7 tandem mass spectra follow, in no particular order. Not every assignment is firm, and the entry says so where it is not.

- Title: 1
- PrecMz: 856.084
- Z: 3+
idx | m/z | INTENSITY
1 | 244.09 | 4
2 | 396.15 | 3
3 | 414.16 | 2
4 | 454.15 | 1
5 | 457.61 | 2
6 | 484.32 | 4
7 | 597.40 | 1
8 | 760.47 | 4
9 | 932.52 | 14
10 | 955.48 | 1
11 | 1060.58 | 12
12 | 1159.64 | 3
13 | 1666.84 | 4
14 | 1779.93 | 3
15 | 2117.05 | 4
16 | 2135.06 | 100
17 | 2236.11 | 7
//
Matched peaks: none
Matches: unassigned

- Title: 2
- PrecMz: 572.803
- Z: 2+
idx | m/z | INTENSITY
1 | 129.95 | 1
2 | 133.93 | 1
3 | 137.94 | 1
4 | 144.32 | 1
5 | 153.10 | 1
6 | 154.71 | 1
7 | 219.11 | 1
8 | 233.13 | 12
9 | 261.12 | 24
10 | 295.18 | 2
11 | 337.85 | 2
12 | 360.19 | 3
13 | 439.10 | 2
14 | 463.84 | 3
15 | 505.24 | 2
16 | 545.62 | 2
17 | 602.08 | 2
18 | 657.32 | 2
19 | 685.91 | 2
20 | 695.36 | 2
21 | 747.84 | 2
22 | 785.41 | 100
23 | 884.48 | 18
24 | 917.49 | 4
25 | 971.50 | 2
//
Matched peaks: none
Matches: none found

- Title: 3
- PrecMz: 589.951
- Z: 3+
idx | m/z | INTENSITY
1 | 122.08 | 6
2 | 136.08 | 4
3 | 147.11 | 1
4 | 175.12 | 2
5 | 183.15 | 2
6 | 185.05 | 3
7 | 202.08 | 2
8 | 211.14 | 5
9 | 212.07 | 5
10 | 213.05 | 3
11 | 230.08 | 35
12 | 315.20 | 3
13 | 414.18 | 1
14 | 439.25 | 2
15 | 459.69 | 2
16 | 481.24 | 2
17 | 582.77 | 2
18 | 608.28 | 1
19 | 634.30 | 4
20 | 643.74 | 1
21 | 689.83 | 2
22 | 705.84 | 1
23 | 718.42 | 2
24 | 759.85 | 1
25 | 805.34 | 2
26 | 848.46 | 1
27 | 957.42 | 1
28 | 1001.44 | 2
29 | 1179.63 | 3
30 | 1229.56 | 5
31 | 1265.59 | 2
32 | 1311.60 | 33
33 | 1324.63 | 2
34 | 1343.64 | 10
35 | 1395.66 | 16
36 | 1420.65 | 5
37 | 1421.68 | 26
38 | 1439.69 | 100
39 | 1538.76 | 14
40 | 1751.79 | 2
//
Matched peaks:
147.11,y1
1229.56,y10
1439.69,y12
1538.76,y13
230.08,b2
805.34,b7
1324.63,y11-H2O
1421.68,y12-H2O
212.07,b2-H2O
213.05,b2-NH3
202.08,a2
183.15,int. PL-CO
211.14,int. PL
Matches: {"DNVPLIDVTQHGFFK with a calcium ion in place of two protons (+37.947 Da) (unlocalised)": "40%"}

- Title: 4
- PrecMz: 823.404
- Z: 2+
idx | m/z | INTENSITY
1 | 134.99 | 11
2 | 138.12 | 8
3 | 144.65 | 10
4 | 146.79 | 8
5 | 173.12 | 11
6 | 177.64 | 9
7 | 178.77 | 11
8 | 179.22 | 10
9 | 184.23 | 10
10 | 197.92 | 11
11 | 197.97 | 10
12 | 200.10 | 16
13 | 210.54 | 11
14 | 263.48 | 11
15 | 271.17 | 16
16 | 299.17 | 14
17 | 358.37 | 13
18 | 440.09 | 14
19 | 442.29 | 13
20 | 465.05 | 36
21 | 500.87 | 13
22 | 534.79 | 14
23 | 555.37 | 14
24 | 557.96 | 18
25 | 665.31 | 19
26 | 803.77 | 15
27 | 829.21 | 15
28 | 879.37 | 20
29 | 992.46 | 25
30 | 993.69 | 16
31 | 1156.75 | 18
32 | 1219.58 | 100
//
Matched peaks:
879.37,y9
992.46,y10
1219.58,y13
200.10,b3
299.17,b4
665.31,y14-H2O++
271.17,a4
Matches: {"GAAVQGGILSGEGGDETK": "90%"}
Calculated monoisotopic mass: 1644.7955 Da; Explained intensity: 39%

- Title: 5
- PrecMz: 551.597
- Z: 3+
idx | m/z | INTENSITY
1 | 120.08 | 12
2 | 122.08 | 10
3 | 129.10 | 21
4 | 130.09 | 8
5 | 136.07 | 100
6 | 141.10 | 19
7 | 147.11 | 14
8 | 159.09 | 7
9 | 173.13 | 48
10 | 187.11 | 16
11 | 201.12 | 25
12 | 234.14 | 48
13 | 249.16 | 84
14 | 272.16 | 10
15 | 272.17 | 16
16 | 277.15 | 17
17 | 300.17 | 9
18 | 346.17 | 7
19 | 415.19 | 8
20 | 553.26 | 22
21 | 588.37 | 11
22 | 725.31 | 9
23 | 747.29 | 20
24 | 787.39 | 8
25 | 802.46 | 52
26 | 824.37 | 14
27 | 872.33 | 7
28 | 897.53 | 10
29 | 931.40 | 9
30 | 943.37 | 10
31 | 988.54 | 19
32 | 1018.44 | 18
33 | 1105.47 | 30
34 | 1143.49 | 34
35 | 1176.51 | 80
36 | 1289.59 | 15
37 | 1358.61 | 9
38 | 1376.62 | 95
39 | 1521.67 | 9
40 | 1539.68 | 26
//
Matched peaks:
147.11,y1
234.14,y2
553.26,y5
747.29,y7
931.40,y9
1018.44,y10
1105.47,y11
1176.51,y12
1289.59,y13
1376.62,y14
1539.68,y15
277.15,b2
129.10,y1-H2O
130.09,y1-NH3
1358.61,y14-H2O
1521.67,y15-H2O
346.17,b3-H2O
249.16,a2
173.13,int. SI-CO
201.12,int. SI
272.16,int. SIA
120.08,imm. F
136.07,imm. Y
Matches: {"LYSIASSAIGDFGDSK plus a sodium ion in place of a proton (+21.982 Da), site not determined": "90%"}

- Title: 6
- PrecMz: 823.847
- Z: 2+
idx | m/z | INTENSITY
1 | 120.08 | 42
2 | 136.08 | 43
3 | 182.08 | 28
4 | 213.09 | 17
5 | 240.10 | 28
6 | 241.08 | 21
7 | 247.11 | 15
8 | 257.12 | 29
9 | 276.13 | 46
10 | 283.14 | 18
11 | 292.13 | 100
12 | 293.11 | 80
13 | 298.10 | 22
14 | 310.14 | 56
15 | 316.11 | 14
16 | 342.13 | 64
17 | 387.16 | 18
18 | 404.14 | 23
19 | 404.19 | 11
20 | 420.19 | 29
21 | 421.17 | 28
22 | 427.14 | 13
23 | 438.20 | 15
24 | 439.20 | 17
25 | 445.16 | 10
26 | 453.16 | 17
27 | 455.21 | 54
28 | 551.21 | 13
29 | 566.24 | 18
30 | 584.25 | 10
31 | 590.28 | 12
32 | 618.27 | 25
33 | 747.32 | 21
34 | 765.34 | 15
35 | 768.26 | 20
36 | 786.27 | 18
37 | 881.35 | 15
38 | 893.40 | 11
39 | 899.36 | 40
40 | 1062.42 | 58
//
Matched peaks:
182.08,y1
310.14,y2
438.20,y3
316.11,b3
445.16,b4
786.27,b7
899.36,b8
1062.42,b9
292.13,y2-H2O
293.11,y2-NH3
420.19,y3-H2O
421.17,y3-NH3
298.10,b3-H2O
427.14,b4-H2O
768.26,b7-H2O
881.35,b8-H2O
213.09,int. PD
257.12,int. QQ
276.13,int. FQ
342.13,int. EPD
404.19,int. FQQ
439.20,int. YFQ
455.21,int. PDEL
618.27,int. PDELY
765.34,int. PDELYF
120.08,imm. F
136.08,imm. Y
Matches: {"EGEEPDELYFQQY": "99%"}
Calculated monoisotopic mass: 1645.6784 Da; Explained intensity: 80%

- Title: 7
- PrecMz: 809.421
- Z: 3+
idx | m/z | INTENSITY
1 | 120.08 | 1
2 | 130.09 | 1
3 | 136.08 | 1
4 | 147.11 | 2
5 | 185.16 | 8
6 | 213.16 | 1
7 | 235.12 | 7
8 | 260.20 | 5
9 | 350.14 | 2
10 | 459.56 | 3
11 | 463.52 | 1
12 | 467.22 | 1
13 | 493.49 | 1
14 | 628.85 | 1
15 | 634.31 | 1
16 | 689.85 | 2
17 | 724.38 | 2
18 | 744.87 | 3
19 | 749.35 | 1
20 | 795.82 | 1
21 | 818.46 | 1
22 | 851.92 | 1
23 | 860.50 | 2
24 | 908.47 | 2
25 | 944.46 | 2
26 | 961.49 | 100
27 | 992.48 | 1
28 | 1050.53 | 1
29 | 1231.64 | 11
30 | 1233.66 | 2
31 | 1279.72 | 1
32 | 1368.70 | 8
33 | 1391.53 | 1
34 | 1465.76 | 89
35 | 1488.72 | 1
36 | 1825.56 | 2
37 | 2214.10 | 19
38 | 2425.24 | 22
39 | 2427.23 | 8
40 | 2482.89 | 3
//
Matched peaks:
147.11,y1
260.20,y2
860.50,y8
1231.64,y11
1368.70,y12
1465.76,y13
2214.10,y20
213.16,b2
634.31,b6
961.49,b9
130.09,y1-NH3
724.38,y13-H2O++
944.46,b9-NH3
185.16,a2
235.12,int. PH
350.14,int. DPH
Matches: {"VLDNGLLVDPHDQQSISEALLK with a sodium ion in place of a proton (+21.982 Da) (unlocalised)": "40%"}

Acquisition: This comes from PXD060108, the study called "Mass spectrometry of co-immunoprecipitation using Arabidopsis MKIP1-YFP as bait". The sample was taken from Arabidopsis thaliana. Proteins were digested with trypsin. Acquired on Q Exactive. Where isotope peaks gave a fragment's charge, it was converted to its singly charged m/z.